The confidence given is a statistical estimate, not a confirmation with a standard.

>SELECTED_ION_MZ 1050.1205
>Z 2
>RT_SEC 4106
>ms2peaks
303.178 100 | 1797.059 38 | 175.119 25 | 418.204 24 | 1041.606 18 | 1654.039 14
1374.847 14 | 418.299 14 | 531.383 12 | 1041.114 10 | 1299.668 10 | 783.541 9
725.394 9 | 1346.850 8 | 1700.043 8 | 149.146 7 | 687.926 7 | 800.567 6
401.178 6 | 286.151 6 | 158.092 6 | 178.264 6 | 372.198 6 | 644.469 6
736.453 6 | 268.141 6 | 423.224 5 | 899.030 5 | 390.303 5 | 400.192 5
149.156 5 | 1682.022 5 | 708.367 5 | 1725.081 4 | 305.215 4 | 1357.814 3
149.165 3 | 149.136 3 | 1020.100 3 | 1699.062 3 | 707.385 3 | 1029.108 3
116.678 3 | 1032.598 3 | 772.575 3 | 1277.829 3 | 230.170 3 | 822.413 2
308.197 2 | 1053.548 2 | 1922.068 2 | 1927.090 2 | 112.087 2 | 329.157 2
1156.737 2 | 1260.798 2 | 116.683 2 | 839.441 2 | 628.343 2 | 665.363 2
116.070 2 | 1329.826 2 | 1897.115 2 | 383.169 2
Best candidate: [TMTpro]-ILIRPLYSNPPLN[Deamidated]GAR (99%)
PTMs: a TMTpro tag on the N-terminus and deamidation on N13; Chemical formula: C90[13C]7H160N24[15N]2O25; Theoretical neutral mass: 2098.2223 Da; Error: +2.0 ppm; Share of listed intensity explained: 82%; Bond coverage: 10 of 15; Protein match: Aspartate aminotransferase, mitochondrial (Got2, P05202); Precursor neutral mass: 2098.226 Da
Peak labels:
m/z 303.178: y3
m/z 1797.059: b13
m/z 175.119: y1
m/z 418.204: y4
m/z 1041.606: p-NH3²⁺
m/z 1654.039: a12
m/z 1374.847: b9
m/z 418.299: b1
m/z 531.383: b2
m/z 1041.114: p-H2O²⁺
m/z 1299.668: y12
m/z 783.541: b4-NH3
m/z 725.394: y7
m/z 1346.850: a9
m/z 687.926: b9²⁺
m/z 800.567: b4
m/z 401.178: y4-NH3
m/z 286.151: y3-NH3
m/z 158.092: y1-NH3
m/z 644.469: b3
m/z 736.453: b10²⁺
m/z 423.224: int PPLN[Deamidated]
m/z 899.030: b13²⁺
m/z 390.303: a1
m/z 400.192: y4-H2O
m/z 1682.022: b12
m/z 708.367: y7-NH3
m/z 305.215: whole tag
m/z 1357.814: b9-NH3
m/z 772.575: a4
m/z 822.413: y8-NH3
m/z 308.197: int PPL
m/z 112.087: imm(R-NH3)
m/z 1156.737: b7-NH3
m/z 1260.798: b8
m/z 839.441: y8
m/z 628.343: y6

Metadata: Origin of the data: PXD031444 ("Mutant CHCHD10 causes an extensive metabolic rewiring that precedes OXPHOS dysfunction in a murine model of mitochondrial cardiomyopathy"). The sample material stems from Mus musculus. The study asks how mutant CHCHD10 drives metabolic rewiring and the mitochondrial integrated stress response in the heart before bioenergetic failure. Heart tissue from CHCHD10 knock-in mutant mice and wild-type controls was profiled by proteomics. Recorded for this sample: material: heart. The proteins had been digested by trypsin. Fragmentation by HCD; spectra measured on Orbitrap Fusion Lumos.